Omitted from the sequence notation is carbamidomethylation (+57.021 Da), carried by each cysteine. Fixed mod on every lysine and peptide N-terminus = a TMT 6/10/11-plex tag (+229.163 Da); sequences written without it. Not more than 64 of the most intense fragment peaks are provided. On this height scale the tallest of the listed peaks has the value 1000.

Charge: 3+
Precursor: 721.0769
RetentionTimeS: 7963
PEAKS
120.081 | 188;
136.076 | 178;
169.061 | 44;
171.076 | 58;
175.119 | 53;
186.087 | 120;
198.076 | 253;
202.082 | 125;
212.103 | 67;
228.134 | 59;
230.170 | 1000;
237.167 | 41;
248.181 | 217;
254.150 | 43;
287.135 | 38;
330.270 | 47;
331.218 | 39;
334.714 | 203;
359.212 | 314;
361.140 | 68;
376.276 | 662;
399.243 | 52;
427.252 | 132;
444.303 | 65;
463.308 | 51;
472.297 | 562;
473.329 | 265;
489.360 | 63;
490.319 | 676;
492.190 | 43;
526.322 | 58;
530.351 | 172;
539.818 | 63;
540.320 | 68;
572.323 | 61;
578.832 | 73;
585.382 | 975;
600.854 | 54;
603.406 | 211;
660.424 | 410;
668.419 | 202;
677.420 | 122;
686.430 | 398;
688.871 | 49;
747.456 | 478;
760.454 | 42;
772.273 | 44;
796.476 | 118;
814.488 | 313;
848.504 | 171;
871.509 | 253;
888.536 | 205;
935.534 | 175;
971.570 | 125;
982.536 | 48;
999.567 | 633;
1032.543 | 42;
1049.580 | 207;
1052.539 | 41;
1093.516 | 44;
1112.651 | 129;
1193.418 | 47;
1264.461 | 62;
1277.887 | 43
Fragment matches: y1 376.276, y2 490.319, y3 603.406, y4 660.424, y5 747.456, y6 848.504, y7 935.534, y8 1049.580, b1 359.212, b2 472.297, b3 585.382, b4 686.430, b5 814.488, b6 871.509, b7 999.567, b8 1112.651, y8-17 1032.543, b4-18 668.419, b5-18 796.476, b7-17 982.536, a1 331.218, a2 444.303, a7 971.570, internal-QG 186.087, internal-NS 202.082, internal-IN 228.134, internal-TQG 287.135, intact tag 230.170
Leading candidate: EILTQGQINSTSGLNK (99%)
Modified residues: only the fixed ones; Monoisotopic mass: 2160.2156 Da; Precursor error: -3.1 ppm; Explained intensity: 72%; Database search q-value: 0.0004; Protein match: Lysine-specific demethylase 9 (RSBN1, Q5VWQ0); Protein's organism: Homo sapiens

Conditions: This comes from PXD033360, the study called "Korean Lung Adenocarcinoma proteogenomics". Sample from Homo sapiens. The sample: material: lung tissue; clinical group: never-smoker lung adenocarcinoma without EGFR or ALK alteration; extract: tryptic peptides, high-pH reversed-phase fraction, global proteome; fraction: 5. enzyme=trypsin. Measured on Q Exactive (HCD).